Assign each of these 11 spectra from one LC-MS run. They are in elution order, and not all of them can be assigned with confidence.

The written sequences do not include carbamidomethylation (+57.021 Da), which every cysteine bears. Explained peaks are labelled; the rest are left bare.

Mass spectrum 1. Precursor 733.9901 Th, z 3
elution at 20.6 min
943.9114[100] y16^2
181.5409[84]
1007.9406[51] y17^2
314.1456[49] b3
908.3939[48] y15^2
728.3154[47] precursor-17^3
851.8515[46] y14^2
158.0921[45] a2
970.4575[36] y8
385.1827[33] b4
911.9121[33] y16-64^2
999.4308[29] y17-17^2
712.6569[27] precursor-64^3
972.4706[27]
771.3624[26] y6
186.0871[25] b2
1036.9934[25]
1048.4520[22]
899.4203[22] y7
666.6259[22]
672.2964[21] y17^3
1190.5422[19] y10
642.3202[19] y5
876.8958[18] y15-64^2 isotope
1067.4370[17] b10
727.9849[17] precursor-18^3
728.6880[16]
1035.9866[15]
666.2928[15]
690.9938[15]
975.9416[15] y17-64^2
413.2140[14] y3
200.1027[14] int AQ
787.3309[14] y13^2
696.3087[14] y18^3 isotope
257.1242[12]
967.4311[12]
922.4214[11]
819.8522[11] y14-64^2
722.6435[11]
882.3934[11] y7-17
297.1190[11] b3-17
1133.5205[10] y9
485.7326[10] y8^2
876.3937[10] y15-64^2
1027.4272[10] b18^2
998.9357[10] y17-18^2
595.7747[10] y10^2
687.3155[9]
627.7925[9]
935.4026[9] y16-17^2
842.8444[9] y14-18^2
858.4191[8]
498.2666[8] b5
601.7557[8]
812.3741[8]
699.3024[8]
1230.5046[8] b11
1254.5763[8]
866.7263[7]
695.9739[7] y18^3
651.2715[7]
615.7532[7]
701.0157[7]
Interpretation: NAQAIEDM[+15.9949]VGYAQETQHEK with a sodium ion in place of a proton (+21.982 Da) (unlocalised)
Chance of being right: 90%

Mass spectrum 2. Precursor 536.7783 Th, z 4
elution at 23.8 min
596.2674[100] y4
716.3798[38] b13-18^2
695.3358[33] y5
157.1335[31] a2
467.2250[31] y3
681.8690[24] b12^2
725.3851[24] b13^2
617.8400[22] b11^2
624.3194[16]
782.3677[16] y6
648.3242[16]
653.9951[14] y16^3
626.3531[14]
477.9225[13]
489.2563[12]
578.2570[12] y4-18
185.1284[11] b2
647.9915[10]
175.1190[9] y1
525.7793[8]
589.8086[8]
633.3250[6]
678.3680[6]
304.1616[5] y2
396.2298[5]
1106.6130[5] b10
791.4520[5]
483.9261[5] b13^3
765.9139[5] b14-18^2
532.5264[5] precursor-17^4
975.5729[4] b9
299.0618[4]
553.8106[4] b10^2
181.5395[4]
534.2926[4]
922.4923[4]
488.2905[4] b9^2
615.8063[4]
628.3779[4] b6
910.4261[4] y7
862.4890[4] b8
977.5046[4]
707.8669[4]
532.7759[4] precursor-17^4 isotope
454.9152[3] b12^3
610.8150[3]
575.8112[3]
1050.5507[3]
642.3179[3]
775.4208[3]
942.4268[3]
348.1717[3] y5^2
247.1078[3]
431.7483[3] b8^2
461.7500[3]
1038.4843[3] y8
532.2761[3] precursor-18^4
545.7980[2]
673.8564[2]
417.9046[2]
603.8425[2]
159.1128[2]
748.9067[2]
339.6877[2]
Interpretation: AISSIRPHLMQQSVEYER
Chance of being right: 99%

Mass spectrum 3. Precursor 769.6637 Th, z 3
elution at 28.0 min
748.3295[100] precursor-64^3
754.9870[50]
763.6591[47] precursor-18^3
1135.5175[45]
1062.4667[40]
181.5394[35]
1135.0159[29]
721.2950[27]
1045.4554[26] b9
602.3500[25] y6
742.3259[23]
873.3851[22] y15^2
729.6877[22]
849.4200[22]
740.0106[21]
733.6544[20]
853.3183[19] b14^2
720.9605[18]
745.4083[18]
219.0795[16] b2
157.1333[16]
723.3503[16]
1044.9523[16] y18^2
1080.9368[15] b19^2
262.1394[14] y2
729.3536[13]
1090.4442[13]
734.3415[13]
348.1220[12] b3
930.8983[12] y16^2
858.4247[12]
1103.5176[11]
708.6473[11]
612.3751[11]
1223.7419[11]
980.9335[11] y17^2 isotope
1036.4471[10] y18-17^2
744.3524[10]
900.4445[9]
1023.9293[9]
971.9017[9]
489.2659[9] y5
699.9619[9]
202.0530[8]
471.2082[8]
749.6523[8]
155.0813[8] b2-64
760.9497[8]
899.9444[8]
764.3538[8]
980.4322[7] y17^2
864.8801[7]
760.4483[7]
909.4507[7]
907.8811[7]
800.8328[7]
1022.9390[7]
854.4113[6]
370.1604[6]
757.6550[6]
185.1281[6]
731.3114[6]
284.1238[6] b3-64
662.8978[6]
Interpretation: AM[+15.9949]EVDERPTEQYSDIGGLDK and a calcium ion in place of two protons (+37.947 Da), position not fixed by the fragments
Chance of being right: 40%
Competing matches: none of these - 60%

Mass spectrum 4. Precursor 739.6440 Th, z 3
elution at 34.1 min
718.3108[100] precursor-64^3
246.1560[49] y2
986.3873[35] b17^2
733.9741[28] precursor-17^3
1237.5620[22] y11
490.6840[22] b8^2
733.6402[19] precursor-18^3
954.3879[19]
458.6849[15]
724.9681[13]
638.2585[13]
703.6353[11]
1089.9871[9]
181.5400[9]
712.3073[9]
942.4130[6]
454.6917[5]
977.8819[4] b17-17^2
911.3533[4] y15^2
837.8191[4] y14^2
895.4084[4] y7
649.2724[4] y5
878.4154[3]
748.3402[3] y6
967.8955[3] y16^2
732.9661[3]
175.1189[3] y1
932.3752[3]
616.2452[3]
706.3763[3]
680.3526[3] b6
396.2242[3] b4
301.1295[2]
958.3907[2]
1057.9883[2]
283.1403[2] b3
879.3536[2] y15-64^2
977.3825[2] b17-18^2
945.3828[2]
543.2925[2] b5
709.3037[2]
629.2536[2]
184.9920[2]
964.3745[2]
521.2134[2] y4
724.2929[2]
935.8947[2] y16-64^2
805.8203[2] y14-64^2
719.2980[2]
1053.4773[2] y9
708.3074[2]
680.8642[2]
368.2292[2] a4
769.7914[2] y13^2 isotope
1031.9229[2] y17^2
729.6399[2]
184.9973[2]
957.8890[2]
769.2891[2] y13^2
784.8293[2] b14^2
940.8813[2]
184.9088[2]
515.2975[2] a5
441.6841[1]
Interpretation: GPQLFHM[+15.9949]DPSGTFVQCDAR + a calcium ion in place of two protons (+37.947 Da) (site open)
Chance of being right: 90%

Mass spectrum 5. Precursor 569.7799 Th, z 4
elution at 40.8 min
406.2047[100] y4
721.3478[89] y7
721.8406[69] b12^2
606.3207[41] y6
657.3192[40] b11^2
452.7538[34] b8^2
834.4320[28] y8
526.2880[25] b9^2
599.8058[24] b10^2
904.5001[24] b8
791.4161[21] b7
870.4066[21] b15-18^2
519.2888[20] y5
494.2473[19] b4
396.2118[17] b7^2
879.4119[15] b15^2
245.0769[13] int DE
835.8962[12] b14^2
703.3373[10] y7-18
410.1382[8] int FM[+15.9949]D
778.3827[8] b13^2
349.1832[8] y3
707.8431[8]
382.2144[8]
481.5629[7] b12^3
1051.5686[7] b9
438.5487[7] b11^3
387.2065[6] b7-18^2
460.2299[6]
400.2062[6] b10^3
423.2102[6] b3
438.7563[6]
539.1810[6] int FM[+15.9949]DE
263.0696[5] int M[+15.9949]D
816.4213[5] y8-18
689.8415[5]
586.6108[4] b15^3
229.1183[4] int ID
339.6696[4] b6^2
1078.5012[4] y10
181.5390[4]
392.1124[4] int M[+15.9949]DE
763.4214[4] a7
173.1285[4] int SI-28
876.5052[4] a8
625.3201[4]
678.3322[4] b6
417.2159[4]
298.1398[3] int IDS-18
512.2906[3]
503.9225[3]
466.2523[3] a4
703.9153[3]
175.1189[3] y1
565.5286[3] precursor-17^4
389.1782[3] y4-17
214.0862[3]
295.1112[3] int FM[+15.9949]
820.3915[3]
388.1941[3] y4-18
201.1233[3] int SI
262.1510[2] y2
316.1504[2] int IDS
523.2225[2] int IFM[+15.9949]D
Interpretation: REHAPSIIFM[+15.9949]DEIDSIGSSR
Chance of being right: 99%

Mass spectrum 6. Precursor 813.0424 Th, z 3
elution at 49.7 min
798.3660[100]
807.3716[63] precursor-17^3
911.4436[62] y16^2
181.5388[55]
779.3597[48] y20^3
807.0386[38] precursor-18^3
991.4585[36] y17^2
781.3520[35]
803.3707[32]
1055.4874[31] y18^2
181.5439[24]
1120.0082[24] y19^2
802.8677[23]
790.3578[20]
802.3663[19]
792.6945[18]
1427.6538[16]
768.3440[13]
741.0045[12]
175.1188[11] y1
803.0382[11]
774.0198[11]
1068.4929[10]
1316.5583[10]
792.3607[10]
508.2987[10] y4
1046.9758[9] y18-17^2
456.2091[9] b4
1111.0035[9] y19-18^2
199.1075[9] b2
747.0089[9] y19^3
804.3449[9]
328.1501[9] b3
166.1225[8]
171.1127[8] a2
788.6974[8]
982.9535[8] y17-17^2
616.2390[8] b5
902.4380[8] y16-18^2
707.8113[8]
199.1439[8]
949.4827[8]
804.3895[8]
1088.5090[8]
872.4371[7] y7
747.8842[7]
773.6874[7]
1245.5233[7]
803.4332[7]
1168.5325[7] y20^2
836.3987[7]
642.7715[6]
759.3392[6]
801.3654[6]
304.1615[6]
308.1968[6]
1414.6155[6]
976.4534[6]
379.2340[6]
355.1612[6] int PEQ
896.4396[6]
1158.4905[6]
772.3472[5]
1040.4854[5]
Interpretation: TPEQCPSVVSLLSESYNPHVR with a calcium ion in place of two protons (+37.947 Da); the site is not settled
Chance of being right: 40%
Competing matches: none of these - 60%

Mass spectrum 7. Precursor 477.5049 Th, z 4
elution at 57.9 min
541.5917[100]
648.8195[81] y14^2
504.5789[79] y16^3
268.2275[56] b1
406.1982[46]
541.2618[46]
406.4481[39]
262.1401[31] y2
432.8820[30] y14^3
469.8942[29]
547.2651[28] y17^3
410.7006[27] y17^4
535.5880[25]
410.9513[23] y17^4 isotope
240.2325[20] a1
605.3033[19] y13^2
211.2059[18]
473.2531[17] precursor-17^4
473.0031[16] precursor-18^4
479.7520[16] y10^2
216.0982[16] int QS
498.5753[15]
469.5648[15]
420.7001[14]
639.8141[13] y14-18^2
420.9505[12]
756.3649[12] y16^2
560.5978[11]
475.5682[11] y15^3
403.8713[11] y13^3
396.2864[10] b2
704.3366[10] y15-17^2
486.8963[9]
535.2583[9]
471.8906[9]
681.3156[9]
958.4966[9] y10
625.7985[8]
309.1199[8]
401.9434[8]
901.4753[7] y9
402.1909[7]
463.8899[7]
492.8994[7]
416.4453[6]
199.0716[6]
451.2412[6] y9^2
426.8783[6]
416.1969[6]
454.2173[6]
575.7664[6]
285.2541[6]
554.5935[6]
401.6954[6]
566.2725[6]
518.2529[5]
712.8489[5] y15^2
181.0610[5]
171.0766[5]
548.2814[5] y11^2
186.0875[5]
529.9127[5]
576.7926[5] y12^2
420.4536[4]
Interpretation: [+210.1984]-GQSQSGGHGPGGGKKDDK
Chance of being right: 60%
Competing matches: none of these - 40%

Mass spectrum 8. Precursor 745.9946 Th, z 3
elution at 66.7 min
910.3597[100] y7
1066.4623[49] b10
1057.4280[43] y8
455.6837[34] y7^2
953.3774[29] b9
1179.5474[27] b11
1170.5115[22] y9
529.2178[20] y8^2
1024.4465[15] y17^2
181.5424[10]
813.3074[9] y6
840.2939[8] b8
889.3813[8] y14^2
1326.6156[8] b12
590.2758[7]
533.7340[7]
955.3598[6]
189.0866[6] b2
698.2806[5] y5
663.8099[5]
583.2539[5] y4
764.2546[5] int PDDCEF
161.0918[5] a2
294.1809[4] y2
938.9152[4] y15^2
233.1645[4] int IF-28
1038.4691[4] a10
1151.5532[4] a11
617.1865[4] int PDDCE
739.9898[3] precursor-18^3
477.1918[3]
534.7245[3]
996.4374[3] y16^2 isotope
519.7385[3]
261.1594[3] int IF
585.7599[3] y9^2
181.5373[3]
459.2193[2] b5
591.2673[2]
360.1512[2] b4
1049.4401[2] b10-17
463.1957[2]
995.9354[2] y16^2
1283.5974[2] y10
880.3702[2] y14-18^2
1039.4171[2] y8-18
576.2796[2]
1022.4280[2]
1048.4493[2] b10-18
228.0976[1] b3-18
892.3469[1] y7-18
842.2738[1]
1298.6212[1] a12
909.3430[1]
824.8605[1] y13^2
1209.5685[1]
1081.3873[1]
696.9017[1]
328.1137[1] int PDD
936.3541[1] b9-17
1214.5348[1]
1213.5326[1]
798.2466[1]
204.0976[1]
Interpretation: TSGNVEDDLIIFPDDCEFK plus a sodium ion in place of a proton (+21.982 Da), site not determined
Chance of being right: 90%

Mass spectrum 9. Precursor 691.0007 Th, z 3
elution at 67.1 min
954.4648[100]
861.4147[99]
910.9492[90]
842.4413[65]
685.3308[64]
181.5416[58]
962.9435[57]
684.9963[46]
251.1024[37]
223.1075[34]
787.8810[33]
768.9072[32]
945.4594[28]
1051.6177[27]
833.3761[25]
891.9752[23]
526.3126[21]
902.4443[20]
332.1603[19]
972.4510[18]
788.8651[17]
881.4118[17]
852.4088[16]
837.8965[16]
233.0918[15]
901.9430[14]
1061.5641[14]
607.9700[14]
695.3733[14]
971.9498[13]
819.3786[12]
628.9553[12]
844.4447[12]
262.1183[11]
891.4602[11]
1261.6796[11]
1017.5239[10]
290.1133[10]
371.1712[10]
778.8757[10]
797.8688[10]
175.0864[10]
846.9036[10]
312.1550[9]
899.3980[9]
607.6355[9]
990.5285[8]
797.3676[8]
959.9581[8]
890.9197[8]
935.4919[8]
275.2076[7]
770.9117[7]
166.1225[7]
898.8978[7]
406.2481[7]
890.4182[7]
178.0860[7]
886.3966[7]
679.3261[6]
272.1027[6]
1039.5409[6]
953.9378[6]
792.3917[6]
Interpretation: unassigned

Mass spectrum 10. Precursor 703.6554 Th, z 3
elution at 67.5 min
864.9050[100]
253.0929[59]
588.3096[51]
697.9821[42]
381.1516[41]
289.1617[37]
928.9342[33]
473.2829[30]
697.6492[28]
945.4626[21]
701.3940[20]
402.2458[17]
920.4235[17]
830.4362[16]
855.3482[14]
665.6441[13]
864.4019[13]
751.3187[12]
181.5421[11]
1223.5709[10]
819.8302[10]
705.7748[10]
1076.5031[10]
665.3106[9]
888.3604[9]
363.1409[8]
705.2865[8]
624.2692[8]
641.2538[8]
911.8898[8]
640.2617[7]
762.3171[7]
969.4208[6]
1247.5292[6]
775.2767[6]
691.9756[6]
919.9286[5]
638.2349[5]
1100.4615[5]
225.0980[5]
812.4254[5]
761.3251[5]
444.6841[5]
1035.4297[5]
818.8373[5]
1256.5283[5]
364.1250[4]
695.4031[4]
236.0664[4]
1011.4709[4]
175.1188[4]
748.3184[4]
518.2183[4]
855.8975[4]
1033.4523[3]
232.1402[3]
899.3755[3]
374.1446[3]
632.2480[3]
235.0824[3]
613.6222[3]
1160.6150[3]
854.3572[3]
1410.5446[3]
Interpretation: unidentified

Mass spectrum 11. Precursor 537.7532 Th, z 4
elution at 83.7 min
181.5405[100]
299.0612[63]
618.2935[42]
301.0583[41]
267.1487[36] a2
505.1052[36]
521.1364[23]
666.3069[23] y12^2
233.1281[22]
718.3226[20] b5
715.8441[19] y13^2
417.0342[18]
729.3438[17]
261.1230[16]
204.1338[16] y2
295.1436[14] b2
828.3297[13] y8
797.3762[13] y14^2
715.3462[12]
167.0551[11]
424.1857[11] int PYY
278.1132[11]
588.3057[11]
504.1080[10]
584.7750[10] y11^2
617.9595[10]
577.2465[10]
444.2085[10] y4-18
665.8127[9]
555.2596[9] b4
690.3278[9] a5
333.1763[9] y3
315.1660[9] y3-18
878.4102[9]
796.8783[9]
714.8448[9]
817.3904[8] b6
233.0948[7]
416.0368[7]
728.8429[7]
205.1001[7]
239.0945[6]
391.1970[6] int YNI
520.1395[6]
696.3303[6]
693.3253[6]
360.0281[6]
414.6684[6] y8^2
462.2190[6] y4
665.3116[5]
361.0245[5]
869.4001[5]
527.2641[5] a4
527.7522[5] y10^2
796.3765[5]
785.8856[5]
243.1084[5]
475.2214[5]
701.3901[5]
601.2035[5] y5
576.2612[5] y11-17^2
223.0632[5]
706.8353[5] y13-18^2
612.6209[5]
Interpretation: FFPYYVYNIIGGLDEEGK plus an aluminium ion in place of three protons (+23.958 Da), site not determined
Chance of being right: 90%

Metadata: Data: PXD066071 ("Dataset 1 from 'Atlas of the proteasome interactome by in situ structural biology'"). The sample was taken from Homo sapiens. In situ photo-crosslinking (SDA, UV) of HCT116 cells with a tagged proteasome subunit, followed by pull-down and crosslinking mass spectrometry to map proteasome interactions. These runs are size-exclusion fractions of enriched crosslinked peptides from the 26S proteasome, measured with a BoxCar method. Conditions of this sample: treatment: in situ SDA crosslinking with UV; fraction: SEC fraction 8. Proteins were cut into peptides with trypsin. Recorded on Orbitrap Eclipse.